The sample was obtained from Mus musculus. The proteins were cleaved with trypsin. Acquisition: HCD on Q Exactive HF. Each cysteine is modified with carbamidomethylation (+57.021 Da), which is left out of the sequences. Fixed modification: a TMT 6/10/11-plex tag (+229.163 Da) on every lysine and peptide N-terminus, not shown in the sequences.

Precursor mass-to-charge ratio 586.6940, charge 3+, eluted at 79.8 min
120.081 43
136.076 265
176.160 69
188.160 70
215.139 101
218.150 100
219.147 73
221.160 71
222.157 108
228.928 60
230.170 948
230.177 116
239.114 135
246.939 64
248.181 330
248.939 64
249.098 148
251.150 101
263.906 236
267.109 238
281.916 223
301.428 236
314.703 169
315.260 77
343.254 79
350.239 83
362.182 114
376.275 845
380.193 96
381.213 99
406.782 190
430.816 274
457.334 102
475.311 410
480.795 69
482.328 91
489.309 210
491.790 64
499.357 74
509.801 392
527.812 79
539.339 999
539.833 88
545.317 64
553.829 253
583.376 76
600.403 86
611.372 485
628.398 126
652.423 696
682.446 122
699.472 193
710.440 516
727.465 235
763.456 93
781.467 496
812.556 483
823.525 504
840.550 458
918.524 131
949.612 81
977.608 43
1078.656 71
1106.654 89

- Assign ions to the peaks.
  y1 +K 376.275
y2 +Y 539.339
y3 +L 652.423
y4 +E 781.467
y5 +H 918.524
b1 +L 343.254
b2 +R 499.357
b3 +E 628.398
b3++ 314.703
b4 +V 727.465
b5 +L 840.550
b6 +H 977.608
b6++ 489.309
b7 +E 1106.654
b7++ 553.829
y4-H2O 763.456
b2-NH3 482.328
b3-NH3 611.372
b4-NH3 710.440
b5-NH3 823.525
b6-NH3++ 480.795
b7-NH3++ 545.317
a1 315.260
a3 600.403
a4 699.472
a5 812.556
a6 949.612
a7 1078.656
internal HE-CO 239.114
internal HE-H2O 249.098
internal LH 251.150
internal HE 267.109
internal LHE-H2O 362.182
internal LHE 380.193
imm(Y) 136.076
cleaved tag 230.170

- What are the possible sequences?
  LREVLHELYK - very high, 99%

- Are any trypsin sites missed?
  Yes: after R2 (1 in all).

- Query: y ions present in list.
  y1, y2, y3, y4 and y5.